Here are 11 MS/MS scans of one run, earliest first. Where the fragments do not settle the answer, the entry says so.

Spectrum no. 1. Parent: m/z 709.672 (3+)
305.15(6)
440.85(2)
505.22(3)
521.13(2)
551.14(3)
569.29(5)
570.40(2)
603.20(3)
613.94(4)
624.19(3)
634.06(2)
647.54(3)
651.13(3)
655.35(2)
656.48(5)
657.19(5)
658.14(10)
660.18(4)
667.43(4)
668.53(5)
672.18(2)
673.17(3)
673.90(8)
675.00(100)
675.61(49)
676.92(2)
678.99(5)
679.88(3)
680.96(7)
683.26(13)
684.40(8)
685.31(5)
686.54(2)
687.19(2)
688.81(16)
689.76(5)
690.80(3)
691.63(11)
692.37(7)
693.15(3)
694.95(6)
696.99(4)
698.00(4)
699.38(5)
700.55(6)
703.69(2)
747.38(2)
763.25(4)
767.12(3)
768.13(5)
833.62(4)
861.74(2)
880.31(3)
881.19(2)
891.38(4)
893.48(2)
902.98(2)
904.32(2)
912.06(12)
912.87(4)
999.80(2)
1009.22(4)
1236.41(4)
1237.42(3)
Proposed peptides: {"(+57.02)-YC(+57.02)RDDIEQVKELTDTGK": "60%", "YC(+57.02)RDD(+57.02)IEQVKELTDTGK": "5%", "YC(+57.02)RD(+57.02)DIEQVKELTDTGK": "5%"}
Annotated peaks (top candidate):
305.15 y3
521.13 y5
763.25 y7
891.38 y8
680.96 y12^2
880.31 b6
569.29 b8^2
1236.41 b9
683.26 b10^2
747.38 b11^2
912.06 b14^2
673.90 b10-H2O^2
881.19 b6 iso1
1237.42 b9 iso1

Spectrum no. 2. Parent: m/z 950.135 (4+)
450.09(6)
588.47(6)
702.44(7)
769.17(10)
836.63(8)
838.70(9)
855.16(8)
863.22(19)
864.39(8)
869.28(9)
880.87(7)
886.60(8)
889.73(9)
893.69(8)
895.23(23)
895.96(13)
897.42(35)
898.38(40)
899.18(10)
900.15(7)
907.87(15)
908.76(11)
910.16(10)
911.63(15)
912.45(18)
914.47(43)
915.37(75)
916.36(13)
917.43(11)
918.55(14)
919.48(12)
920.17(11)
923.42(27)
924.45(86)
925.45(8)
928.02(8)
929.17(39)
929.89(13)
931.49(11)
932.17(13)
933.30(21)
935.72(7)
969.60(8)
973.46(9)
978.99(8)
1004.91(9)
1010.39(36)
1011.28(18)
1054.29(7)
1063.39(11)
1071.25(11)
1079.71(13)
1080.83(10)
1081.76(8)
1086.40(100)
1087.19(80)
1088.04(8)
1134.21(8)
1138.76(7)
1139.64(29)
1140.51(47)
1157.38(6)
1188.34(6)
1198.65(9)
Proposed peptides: {"YGC(+57.02)C(+57.02)PMPNAIC(+57.02)C(+57.02)SDHLHC(+57.02)C(+57.02)PQDTVC(+57.02)DLIQSK picked at isotope +1": "50%"}
Annotated peaks:
588.47 y5
1063.39 y9
702.44 y12^2
1157.38 y19^2
1010.39 y25^3
1086.40 y27^3
1139.64 y28^3
769.17 b6
912.45 b15^2

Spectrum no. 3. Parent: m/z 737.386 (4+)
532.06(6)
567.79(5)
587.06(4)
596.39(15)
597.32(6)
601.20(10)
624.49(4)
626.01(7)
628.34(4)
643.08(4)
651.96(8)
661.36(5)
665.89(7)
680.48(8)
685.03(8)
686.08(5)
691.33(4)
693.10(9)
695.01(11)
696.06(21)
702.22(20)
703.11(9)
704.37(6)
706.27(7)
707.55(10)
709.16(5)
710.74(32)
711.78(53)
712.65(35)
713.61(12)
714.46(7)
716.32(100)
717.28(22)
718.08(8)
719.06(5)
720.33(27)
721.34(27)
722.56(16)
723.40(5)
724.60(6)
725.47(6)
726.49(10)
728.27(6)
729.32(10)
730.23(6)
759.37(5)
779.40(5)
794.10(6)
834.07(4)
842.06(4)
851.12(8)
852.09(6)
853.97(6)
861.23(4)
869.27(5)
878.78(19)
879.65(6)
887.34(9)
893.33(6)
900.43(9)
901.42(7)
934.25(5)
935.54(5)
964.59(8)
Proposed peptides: no peptide assigned

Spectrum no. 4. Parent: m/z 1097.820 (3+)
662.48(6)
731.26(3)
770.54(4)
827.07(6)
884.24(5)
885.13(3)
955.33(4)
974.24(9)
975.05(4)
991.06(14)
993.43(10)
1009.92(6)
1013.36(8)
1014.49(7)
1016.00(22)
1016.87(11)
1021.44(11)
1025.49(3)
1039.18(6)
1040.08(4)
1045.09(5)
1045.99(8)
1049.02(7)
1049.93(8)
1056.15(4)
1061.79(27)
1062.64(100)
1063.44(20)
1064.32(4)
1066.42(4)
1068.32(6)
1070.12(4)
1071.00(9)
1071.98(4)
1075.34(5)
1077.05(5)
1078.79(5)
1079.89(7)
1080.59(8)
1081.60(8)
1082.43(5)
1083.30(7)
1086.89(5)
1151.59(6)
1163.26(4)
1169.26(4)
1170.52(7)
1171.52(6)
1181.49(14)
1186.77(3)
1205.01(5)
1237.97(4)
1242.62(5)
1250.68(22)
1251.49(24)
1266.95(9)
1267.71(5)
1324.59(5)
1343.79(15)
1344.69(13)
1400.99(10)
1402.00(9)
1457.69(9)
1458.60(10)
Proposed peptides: {"ASAFNNWC(+57.02)ENAEEDLSEPVHC(+57.02)VSLNEIR picked at isotope +1": "65%", "ASAFNN(+0.98)WC(+57.02)ENAEEDLSEPVHC(+57.02)VSLNEIR": "15%", "ASAFN(+0.98)NWC(+57.02)ENAEEDLSEPVHC(+57.02)VSLNEIR": "5%"}
Annotated peaks (top candidate):
731.26 y6
827.07 y14^2
1049.02 y18^2
1170.52 y20^2
1250.68 y21^2
1343.79 y22^2
1400.99 y23^2
1457.69 y24^2
1021.44 y25^3
1080.59 b9
1062.64 b9-H2O
1063.44 b9-H2O iso1

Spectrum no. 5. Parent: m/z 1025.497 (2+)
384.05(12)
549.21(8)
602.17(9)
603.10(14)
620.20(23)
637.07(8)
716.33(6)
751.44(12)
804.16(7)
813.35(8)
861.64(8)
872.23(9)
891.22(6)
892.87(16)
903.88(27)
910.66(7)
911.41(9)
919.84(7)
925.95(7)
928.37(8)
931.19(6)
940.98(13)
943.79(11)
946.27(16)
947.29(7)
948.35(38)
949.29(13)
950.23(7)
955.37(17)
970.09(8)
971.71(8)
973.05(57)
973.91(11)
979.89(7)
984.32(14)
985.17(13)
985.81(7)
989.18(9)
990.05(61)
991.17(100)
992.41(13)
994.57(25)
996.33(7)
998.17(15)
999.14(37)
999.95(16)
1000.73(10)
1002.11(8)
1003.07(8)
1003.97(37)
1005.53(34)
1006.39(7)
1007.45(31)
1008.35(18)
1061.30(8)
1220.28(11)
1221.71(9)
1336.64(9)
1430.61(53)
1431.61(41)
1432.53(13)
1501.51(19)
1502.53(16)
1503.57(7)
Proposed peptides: {"(+57.02)-SVSAFAPIC(+57.02)NPVLC(+57.02)SWGK": "35%"}
Annotated peaks:
637.07 y5
946.27 y8
1220.28 y10
1430.61 y12
1501.51 y13
751.44 y13^2
903.88 y16^2
549.21 b5
620.20 b6
990.05 b9
928.37 y8-H2O
384.05 b4-H2O
602.17 b6-H2O
947.29 y8 iso1
1431.61 y12 iso1
1502.53 y13 iso1

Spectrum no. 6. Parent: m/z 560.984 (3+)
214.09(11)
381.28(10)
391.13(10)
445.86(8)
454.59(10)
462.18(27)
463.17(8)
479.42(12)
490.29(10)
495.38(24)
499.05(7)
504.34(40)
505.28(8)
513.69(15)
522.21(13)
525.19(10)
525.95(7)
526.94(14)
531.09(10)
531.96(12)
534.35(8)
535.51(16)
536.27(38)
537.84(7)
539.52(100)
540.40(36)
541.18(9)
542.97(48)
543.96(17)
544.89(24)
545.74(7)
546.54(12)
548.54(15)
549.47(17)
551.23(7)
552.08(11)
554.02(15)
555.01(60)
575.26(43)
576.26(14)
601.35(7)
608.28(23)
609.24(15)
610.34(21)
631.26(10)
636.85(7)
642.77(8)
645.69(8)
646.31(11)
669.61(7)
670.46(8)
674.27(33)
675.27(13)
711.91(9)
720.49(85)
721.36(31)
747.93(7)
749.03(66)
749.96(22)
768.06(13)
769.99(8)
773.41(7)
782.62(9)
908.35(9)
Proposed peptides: {"ALTGHLEE(+57.02)VVLAMLK": "30%", "ALTGHLE(+57.02)EVVLAMLK": "25%", "(+57.02)-ALTGHLEEVVLAMLK": "15%"}
Annotated peaks (top candidate):
391.13 y3
462.18 y4
575.26 y5
674.27 y6
773.41 y7
669.61 y11^2
749.03 y13^2
908.35 b8
454.59 b8^2
504.34 b9^2
554.02 b10^2
610.34 b11^2
645.69 b12^2
768.06 b14^2
445.86 b8-H2O^2
495.38 b9-H2O^2
636.85 b12-H2O^2
544.89 y9^2 or b10-H2O^2
555.01 p-H2O^3
463.17 y4 iso1
576.26 y5 iso1
675.27 y6 iso1

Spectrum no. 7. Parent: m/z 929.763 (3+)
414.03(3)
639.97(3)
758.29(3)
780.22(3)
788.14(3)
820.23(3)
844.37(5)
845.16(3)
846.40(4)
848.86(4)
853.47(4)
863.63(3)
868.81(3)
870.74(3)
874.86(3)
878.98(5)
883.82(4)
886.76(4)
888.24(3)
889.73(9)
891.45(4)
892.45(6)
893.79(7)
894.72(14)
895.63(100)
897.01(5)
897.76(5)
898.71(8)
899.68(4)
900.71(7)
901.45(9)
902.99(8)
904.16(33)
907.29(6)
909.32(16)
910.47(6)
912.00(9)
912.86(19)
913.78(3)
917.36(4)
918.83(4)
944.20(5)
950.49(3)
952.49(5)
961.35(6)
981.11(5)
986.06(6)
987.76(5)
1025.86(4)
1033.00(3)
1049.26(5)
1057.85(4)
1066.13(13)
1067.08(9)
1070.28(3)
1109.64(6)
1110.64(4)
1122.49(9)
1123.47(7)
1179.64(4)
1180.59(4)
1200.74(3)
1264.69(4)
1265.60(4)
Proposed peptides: {"SN(+0.98)GGNLLC(+57.02)AVDESNDHVLSVWDWAK": "50%"}
Annotated peaks:
891.45 y7
950.49 y16^2
986.06 y17^2
1066.13 y18^2
1122.49 y19^2
1264.69 y22^2
888.24 b9

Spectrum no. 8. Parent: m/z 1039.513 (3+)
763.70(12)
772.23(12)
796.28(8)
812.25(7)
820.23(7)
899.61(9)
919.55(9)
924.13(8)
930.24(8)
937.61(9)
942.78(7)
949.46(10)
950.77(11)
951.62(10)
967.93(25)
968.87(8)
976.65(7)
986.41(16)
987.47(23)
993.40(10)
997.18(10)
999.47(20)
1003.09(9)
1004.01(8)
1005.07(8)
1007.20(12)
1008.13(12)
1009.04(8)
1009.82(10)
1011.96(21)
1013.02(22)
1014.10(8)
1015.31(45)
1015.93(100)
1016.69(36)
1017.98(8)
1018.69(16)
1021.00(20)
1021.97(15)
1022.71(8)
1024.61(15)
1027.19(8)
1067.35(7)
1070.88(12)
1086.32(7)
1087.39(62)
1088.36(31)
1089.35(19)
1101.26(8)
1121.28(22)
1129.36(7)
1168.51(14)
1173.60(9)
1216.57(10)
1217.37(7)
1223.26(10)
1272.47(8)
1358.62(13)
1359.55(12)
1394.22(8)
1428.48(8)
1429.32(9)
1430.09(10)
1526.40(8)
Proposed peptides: {"(+57.02)-KEAVGDDESVPENVLNFDDLTADALAALK": "25%"}
Annotated peaks:
986.41 y10
1216.57 y12
796.28 y15^2
1015.93 y19^2
1087.39 b10
1526.40 b14
763.70 b14^2
820.23 b15^2
950.77 b17^2
1429.32 b27^2
999.47 b18-H2O^2
772.23 b7 or y8
1088.36 b10 iso1
1217.37 y12 iso1

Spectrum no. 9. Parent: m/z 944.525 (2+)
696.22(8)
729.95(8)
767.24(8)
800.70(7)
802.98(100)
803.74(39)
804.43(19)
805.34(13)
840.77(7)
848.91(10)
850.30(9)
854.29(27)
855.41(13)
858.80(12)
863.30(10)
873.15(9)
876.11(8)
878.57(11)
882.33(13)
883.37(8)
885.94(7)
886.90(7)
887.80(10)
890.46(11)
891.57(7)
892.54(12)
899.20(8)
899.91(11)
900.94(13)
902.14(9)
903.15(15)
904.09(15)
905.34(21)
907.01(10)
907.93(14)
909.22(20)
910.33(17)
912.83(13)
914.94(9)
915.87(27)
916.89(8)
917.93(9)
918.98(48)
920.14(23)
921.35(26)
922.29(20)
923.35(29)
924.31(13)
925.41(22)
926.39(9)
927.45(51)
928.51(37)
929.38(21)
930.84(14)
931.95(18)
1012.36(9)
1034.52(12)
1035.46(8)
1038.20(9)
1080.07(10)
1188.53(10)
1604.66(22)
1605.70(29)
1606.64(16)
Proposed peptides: {"(+57.02)-LLPVLQEALSAYLDSAK": "35%"}
Annotated peaks:
696.22 y6
767.24 y7
854.29 y8
1604.66 y15
802.98 y15^2
850.30 b7
921.35 b8
1034.52 b9
855.41 y8 iso1
1035.46 b9 iso1

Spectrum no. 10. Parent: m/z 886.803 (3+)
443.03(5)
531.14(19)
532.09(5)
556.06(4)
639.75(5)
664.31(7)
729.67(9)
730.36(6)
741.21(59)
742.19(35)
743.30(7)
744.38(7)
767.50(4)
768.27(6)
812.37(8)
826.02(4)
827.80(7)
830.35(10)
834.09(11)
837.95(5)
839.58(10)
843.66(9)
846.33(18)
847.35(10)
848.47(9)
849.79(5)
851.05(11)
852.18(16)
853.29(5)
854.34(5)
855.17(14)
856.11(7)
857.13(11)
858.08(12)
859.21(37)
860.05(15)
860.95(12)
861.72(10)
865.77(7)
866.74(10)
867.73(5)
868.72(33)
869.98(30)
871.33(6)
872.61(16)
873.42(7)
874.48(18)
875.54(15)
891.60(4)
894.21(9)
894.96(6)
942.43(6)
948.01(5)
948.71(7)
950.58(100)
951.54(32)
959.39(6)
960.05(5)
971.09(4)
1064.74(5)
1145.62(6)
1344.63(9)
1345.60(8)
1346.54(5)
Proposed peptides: {"(+57.02)-AAAQTLERFVSILMESIPLPDRGS": "25%", "AAAQTLE(+57.02)RFVSILMESIPLPDRGS": "5%"}
Annotated peaks (top candidate):
531.14 y5
741.21 y7
1344.63 b12
729.67 b13^2
859.21 b15^2
1064.74 b19^2
532.09 y5 iso1
1345.60 b12 iso1

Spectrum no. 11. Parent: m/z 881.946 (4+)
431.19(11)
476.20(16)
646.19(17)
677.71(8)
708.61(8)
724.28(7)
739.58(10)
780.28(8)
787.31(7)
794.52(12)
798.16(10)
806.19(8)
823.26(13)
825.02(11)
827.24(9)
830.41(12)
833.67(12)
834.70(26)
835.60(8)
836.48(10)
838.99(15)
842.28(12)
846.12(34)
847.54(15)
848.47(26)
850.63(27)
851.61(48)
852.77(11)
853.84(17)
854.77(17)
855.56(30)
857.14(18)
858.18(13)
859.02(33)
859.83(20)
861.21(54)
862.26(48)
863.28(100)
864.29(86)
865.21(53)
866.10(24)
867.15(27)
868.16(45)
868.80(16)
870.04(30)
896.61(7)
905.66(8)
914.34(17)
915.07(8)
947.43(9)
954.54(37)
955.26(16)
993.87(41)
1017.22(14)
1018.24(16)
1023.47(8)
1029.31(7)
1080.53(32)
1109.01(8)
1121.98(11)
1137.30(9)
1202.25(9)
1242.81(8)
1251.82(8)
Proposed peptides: unknown

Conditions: Enzymatic digestion was performed using trypsin. Fragmentation method: CID. Expect fragment mass errors of up to 0.5 m/z.